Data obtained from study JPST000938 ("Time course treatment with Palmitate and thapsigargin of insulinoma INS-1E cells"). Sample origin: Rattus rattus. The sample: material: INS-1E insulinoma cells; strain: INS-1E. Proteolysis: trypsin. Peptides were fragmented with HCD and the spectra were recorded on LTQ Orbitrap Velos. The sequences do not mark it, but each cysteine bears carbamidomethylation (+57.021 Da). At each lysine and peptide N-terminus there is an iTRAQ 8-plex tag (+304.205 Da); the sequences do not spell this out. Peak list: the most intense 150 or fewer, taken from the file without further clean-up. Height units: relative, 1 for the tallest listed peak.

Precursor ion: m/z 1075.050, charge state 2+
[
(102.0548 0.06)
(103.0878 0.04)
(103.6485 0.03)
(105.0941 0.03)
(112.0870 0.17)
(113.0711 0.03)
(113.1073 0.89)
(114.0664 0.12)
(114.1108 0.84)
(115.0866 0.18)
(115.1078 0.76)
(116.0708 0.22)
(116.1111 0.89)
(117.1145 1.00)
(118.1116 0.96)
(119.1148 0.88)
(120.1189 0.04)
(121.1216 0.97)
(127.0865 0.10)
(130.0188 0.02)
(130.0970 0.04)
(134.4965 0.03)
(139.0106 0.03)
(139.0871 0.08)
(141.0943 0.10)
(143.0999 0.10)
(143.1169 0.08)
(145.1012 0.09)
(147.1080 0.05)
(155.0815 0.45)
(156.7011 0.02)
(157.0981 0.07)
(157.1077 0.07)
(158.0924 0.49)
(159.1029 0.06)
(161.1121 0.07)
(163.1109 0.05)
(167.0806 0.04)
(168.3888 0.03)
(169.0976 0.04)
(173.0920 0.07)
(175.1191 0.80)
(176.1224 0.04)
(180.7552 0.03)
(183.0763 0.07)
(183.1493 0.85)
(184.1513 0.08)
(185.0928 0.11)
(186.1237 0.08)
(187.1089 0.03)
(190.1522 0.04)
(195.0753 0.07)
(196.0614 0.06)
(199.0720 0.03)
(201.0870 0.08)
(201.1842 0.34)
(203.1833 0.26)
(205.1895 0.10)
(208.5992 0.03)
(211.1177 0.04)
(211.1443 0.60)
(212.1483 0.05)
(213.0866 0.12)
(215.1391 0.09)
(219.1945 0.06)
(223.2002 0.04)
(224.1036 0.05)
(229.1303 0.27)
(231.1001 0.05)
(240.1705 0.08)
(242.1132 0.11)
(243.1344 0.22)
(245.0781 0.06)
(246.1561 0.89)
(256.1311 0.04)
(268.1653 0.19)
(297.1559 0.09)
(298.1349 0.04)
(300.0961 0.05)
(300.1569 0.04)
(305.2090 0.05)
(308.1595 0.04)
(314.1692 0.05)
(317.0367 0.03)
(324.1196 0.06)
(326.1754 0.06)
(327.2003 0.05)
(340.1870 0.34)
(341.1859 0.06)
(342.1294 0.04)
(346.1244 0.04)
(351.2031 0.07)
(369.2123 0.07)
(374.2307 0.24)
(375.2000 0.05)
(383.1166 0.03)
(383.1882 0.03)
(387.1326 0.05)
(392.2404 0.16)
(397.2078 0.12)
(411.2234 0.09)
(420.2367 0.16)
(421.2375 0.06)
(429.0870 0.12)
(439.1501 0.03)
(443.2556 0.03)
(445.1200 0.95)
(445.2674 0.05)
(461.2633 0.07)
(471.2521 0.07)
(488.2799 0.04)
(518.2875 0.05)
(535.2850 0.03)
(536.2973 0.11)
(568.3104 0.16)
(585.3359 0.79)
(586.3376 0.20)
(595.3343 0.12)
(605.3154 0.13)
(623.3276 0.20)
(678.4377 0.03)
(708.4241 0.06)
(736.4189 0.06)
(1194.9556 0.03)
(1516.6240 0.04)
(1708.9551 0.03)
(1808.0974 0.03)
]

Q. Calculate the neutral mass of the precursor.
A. 2148.085 Da = 2 × (m/z − 1.00728).

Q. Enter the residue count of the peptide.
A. The peptide has 18 residues.

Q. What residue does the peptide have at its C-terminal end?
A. Arginine, i.e. R.

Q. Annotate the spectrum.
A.
102.0548: E immonium
112.0870: R-NH3 immonium
113.1073: reporter
114.1108: reporter
115.1078: reporter
116.1111: reporter
117.1145: reporter
118.1116: reporter
119.1148: reporter
120.1189: reporter
121.1216: reporter
157.1077: y(1)-H2O
158.0924: y(1)-NH3
175.1191: y(1)
176.1224: y(1) isotope
224.1036: int SPG-H2O
229.1303: y(2)-NH3
242.1132: int SPG
246.1561: y(2)
268.1653: int PGL
300.1569: int GLE
305.2090: intact tag
314.1692: int LEA
324.1196: int EDP-H2O
326.1754: int DPL
340.1870: int PLE
341.1859: int PLE isotope
342.1294: int EDP
346.1244: int TED
375.2000: y(3)
392.2404: b(1)
397.2078: int PGLE
411.2234: int PLEA
461.2633: b(2)-H2O
471.2521: y(4)-NH3
488.2799: y(4)
518.2875: b(3)-H2O
536.2973: b(3)
568.3104: y(5)-NH3
585.3359: y(5)
586.3376: y(5) isotope
595.3343: a(4)
605.3154: b(4)-H2O
623.3276: b(4)
708.4241: a(5)
736.4189: b(5)

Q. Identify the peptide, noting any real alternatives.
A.
- SSGSLSPGLETEDPLEAR: 99%

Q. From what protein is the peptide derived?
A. Tankyrase 1 binding protein 1 (Tnks1bp1, D3ZF26, Rattus norvegicus), residues 1355 to 1372.

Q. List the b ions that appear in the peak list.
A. b1, b3, b4 and b5.

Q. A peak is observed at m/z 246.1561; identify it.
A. m/z 246.1561 is assigned as y(2), that is, the last 2 residues (AR), charge 1+.